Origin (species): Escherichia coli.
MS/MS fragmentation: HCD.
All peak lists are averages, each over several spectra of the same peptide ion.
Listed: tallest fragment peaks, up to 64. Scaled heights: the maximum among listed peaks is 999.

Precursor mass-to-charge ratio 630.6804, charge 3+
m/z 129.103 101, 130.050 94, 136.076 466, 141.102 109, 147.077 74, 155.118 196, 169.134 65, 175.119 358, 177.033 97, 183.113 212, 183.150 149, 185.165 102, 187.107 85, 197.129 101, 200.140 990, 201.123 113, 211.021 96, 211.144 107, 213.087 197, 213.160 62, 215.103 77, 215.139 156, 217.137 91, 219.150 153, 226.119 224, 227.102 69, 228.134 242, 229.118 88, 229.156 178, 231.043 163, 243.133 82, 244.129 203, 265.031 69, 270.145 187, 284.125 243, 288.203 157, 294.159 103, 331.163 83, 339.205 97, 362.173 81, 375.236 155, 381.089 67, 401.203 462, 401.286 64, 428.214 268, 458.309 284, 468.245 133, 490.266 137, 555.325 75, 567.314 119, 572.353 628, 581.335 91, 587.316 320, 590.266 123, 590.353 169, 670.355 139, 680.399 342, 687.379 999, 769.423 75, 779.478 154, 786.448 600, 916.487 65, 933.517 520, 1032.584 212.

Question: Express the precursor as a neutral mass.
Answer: It comes to 1889.019 Da, via (m/z − 1.00728) × 3.

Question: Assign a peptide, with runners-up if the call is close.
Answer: AIGKNLTC[+57.0215]VFVDNGLLR (0.99)

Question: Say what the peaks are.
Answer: 175.119 [y1]; 288.203 [y2]; 401.286 [y3]; 458.309 [y4]; 572.353 [y5]; 687.379 [y6]; 786.448 [y7]; 933.517 [y8]; 1032.584 [y9]; 555.325 [y5-17]; 670.355 [y6-17]; 769.423 [y7-17]; 916.487 [y8-17]; 362.173 [int(FVD)]

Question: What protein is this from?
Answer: GMP synthase [glutamine-hydrolyzing] (guaA, P04079), residues 250 to 266.

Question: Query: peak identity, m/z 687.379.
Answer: At m/z 687.379 the ion is y6, which denotes the last 6 residues (DNGLLR), charge 1+.

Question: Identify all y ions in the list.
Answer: y1, y2, y3, y4, y5, y6, y7, y8 and y9.